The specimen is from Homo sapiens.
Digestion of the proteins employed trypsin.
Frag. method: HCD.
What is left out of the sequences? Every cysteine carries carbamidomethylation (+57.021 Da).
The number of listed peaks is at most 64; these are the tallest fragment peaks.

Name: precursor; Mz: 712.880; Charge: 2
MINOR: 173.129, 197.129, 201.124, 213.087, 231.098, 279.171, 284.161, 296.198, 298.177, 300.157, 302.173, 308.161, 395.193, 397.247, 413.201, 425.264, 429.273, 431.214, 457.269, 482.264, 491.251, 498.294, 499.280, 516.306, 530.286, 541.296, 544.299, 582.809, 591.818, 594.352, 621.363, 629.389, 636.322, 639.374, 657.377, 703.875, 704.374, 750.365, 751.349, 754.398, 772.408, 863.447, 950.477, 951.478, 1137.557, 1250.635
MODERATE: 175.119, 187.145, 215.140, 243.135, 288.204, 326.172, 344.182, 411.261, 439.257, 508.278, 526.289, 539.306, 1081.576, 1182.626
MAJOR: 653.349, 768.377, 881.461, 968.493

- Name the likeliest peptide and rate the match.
  #1 LETLSLN[Deamidated]NNHLR: confident, 99%

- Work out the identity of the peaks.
  * 175.119 = y1
* 288.204 = y2
* 425.264 = y3
* 539.306 = y4
* 653.349 = y5
* 768.377 = y6
* 881.461 = y7
* 968.493 = y8
* 1081.576 = y9
* 541.296 = y9²⁺
* 1182.626 = y10
* 591.818 = y10²⁺
* 243.135 = b2
* 344.182 = b3
* 457.269 = b4
* 544.299 = b5
* 657.377 = b6
* 772.408 = b7
* 1137.557 = b10
* 1250.635 = b11
* 636.322 = y5-NH3
* 751.349 = y6-NH3
* 950.477 = y8-H2O
* 582.809 = y10-H2O²⁺
* 326.172 = b3-H2O
* 439.257 = b4-H2O
* 526.289 = b5-H2O
* 639.374 = b6-H2O
* 754.398 = b7-H2O
* 215.140 = a2
* 429.273 = a4
* 516.306 = a5
* 629.389 = a6
* 703.875 = precursor-H2O²⁺
* 704.374 = precursor-NH3²⁺
* 173.129 = LS-CO internal
* 201.124 = LS internal
* 213.087 = ET-H2O internal
* 231.098 = ET internal
* 284.161 = TLS-H2O internal
* 302.173 = TLS internal
* 431.214 = ETLS internal

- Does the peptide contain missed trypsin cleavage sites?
  No.